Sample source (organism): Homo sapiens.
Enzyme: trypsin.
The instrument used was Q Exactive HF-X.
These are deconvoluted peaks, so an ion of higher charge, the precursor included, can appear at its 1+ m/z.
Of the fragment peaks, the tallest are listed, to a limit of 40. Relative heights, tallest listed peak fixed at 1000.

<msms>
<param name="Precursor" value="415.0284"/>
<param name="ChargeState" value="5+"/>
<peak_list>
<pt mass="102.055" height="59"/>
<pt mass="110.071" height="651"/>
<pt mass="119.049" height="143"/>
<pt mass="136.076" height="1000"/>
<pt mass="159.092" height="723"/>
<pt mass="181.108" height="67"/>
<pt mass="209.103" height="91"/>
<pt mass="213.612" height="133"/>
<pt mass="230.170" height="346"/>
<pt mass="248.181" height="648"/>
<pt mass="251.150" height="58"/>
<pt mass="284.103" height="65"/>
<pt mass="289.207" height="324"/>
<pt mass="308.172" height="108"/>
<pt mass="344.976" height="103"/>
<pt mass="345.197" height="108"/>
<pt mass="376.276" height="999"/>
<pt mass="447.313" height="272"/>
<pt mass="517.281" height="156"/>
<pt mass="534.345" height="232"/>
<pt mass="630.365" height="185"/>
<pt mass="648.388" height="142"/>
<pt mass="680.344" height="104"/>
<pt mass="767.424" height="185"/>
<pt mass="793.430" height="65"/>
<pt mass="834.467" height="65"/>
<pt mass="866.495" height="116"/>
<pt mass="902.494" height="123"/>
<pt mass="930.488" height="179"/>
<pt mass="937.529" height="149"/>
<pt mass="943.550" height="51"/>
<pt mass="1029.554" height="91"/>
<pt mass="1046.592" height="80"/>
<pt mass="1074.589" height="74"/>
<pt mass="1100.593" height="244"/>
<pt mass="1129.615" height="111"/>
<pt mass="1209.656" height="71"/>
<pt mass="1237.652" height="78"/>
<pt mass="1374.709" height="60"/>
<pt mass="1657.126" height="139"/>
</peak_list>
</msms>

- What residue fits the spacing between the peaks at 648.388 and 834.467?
  With a residue mass of 186.079, tryptophan (W) matches the gap of 186.079.

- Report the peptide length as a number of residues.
  Residues: 14.

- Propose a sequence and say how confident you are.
  [TMT6plex]-YSAELHVAHWNSAK[TMT6plex] (confidence 0.99)

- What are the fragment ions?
  136.076: Y immonium; 376.276: y(1); 159.092: W immonium; 110.071: H immonium; 230.170: intact tag; 447.313: y(2); 1100.593: b(8); 534.345: y(3); 930.488: b(6); 648.388: y(4); 902.494: a(6); 308.172: internal HVA; 680.344: b(4); 209.103: internal AH; 1029.554: b(7); 1237.652: b(9); 1209.656: a(9); 181.108: internal AH-CO; 834.467: y(5); 793.430: b(5); 102.055: E immonium; 251.150: internal LH

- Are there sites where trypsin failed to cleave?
  No.

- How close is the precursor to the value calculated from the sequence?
  Using the theoretical m/z of 415.0283, one obtains an error of +0.2 ppm.

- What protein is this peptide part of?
  Carbonic anhydrase 1 (CA1, P00915), residues 115 to 128.